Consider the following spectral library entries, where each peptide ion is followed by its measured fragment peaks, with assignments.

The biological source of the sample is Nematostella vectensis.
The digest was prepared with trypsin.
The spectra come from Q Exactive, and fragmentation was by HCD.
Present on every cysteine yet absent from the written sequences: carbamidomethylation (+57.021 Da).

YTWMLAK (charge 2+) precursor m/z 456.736
69.071	23	?
70.066	116	?
72.081	380	?
74.061	100	imm T
84.045	62	?
84.081	151	imm K-NH3
86.097	574	imm L/I
87.056	40	?
91.055	23	?
97.936	22	?
101.071	26	?
104.053	43	imm M
110.072	66	?
119.049	25	?
120.081	265	?
129.102	270	y1-H2O+
130.065	21	?
130.086	70	y1-NH3+
133.043	34	?
136.076	999	imm Y
143.118	180	?
147.113	172	y1+
159.092	142	imm W
165.103	25	?
170.060	27	?
171.113	64	?
175.119	45	?
183.150	20	?
185.165	191	?
192.102	274	?
200.140	23	y2-H2O+
201.123	20	y2-NH3+
202.086	21	?
204.134	25	?
213.159	53	?
218.150	94	y2+
219.113	25	?
237.123	264	a2+
246.128	24	?
260.198	40	?
265.117	77	b2+
276.134	41	?
286.138	18	?
288.135	51	int TW
290.132	30	int WM-CO
303.203	24	?
316.169	58	y5-NH3++
318.127	77	int WM
326.171	24	?
331.234	112	y3+
419.176	35	int TWM
431.211	30	int WML
440.213	30	?
462.274	90	y4+
580.282	21	?
585.364	32	?
627.816	22	?
633.329	23	?
648.353	175	y5+
672.329	36	?
699.411	39	?
743.343	21	?
743.466	30	?
749.405	65	y6+
P(correct): 99%